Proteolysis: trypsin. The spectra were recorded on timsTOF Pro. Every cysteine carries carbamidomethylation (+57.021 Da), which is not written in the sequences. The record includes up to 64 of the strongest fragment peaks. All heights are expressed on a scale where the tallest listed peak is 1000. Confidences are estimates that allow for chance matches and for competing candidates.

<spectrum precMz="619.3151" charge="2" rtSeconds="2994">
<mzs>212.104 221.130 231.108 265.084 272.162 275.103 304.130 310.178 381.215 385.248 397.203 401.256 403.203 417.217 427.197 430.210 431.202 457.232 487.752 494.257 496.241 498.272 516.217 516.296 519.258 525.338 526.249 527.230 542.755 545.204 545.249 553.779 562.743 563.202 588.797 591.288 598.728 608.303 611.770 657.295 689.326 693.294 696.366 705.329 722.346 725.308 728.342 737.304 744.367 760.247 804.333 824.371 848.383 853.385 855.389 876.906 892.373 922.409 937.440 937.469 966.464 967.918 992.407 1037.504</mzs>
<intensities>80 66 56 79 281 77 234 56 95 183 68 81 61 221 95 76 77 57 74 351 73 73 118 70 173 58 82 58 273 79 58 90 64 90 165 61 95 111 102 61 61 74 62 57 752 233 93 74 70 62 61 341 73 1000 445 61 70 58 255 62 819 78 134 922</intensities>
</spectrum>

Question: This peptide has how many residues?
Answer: Number of residues: 11.

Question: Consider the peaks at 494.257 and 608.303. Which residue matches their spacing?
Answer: Gap: 114.046 | Match: asparagine (N) | Residue mass: 114.043

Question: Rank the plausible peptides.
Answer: SLAIMNNPSYK
Reliability: near certain, 99%

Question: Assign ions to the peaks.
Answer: 310.178 (y2); 397.203 (y3); 494.257 (y4); 608.303 (y5); 722.346 (y6); 853.385 (y7); 427.197 (y7(2+)); 966.464 (y8); 1037.504 (y9); 519.258 (y9(2+)); 272.162 (b3); 385.248 (b4); 744.367 (b7); 591.288 (y5-NH3); 705.329 (y6-NH3); 498.272 (b5-H2O); 212.104 (internal NP); 430.210 (internal AIMN)

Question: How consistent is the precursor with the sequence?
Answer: m/z calculated: 619.3159. Resulting error: -1.3 ppm.